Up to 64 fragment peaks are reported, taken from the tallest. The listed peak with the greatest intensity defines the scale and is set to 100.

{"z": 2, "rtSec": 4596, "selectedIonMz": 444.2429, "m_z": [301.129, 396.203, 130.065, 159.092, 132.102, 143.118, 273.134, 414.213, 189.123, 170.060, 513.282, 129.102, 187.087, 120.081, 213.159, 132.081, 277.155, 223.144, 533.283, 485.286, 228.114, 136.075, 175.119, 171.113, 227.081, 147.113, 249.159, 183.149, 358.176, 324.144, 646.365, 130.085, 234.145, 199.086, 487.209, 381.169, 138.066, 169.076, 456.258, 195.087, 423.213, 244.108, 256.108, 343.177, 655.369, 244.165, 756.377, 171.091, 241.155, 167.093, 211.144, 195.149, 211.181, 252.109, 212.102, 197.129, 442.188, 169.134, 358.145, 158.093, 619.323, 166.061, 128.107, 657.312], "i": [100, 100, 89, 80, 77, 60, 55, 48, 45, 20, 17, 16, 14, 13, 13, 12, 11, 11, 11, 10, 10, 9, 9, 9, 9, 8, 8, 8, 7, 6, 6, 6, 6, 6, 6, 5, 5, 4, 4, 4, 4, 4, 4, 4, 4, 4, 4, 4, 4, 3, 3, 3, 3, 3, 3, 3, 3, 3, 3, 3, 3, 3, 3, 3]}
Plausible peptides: {"HYLVWGL": "probable"}
Modified residues: none
Chemical formula: C45H62N10O9
Calculated monoisotopic mass: 886.4701 Da
Mass error: +1.3 ppm
Explained intensity: 59%
Bond coverage: 5 of 6
Cleavage: one end was not made by the enzyme
Order taken from the database: H1-Y2
Explained peaks:
y1	132.102
y2	189.123
b2	301.129
b3	414.213
b4	513.282
b6	756.377
y2-18	171.113
y4-18	456.258
b3-18	396.203
a2	273.134
a4	485.286
int. LV	213.159
int. WG	244.108
int. YL-28	249.159
int. YL	277.155
int. VWG	343.177
imm. Y	136.075
imm. W	159.092

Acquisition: The protein sample was treated with trypsin for digestion. Analysis was carried out on Q Exactive.